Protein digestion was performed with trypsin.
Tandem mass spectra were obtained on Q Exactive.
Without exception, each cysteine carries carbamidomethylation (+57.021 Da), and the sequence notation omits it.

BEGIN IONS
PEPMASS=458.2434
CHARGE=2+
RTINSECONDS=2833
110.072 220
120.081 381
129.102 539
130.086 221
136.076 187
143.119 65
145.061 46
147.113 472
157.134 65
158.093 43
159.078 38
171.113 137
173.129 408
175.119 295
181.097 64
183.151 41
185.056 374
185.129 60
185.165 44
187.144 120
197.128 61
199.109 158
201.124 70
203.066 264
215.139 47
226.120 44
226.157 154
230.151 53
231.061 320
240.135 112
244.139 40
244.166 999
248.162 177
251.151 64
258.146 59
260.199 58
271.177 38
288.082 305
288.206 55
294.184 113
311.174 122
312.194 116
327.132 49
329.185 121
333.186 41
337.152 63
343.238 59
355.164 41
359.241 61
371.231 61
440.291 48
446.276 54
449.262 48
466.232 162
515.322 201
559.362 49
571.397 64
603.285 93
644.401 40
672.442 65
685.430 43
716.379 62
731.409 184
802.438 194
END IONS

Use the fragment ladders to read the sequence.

The 2+ precursor at m/z 458.2434 corresponds to a neutral mass of 914.472 Da.

y series, C-terminal end first, starting from the mass of water plus a proton (19.018):
y1 147.113: +128.095 = K
y2 244.166: +97.053 = P
y(n) 515.322: +271.156 = an unresolved gap
y(n) 685.430: +170.108 = possibly A + V, or G + L/I
Last y ion to MH+: 230.05 = maybe D + D

Beginning at a proton (1.007), read the b ions from the N-terminus:
b2 231.061: +230.054 = maybe D + D
b3 288.082: +57.021 = G

Between the cleavages of b 288.082 and y 515.322, by the precursor mass: 113.08 = L/I

Reading, N- to C-terminus: (230.054 Da)GL(271.156 Da)PK (unresolved stretches are given as masses). Mass does not tell L from I, so L stands for either.

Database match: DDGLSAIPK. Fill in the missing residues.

230.054 Da is DD, whose residues add up to 230.054.
271.156 Da is SAI, whose residues add up to 271.153.
Whole peptide: calculated 914.471 Da, measured 914.472.

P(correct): 0.99
Fragment assignments:
y1-H2O 129.102
y1-NH3 130.086
y1 147.113
a2 203.066
y2-H2O 226.157
b2 231.061
GLS-H2O internal 240.135
y2 244.166
GLS internal 258.146
b3 288.082
GLSA internal 329.185
y5 515.322
y7 685.430